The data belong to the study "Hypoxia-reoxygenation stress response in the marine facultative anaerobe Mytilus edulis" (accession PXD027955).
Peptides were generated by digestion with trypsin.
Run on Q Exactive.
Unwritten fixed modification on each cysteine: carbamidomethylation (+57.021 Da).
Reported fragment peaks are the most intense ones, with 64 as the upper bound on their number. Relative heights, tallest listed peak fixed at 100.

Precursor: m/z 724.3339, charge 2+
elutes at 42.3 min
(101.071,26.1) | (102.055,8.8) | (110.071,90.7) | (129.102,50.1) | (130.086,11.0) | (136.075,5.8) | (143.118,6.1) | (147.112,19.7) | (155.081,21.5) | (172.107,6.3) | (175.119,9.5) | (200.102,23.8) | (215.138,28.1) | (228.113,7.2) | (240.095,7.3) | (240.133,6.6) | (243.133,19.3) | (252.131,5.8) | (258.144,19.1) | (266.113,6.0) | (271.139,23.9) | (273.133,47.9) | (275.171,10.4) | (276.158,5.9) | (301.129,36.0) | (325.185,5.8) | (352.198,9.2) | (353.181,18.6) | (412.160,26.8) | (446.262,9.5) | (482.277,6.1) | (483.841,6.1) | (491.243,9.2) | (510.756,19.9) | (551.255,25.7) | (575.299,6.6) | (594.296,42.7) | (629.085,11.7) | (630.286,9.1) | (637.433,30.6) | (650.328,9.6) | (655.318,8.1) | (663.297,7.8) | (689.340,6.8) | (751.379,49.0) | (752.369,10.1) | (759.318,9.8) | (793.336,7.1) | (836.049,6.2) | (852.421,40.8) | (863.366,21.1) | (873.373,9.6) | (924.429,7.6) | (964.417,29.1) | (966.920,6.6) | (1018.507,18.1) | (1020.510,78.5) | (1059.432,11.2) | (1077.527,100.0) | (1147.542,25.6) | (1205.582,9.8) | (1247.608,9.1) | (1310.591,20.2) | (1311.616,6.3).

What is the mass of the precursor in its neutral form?
The expression (m/z − 1.00728) × 2 evaluates to 1446.653 Da.

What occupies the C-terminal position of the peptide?
It is lysine (K).

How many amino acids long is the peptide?
12 amino acid residues.

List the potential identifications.
  HYESIENEGIEK (0.90)

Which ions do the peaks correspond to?
  110.071 imm. H
  129.102 y1-H2O
  273.133 a2
  301.129 b2
  412.160 b3-H2O
  1147.542 y10
  1310.591 y11
  147.112 y1
  258.144 y2-H2O
  1018.507 y9
  1059.432 b9
  130.086 y1-NH3
  759.318 b6
  873.373 b7
  446.262 y4
  630.286 b5
  102.055 imm. E
  689.340 y6
  575.299 y5
  276.158 y2
  136.075 imm. Y

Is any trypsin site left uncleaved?
The peptide contains none.

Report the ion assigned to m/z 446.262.
The ion observed at m/z 446.262 is y4. It represents the last 4 residues (GIEK), charge 1+.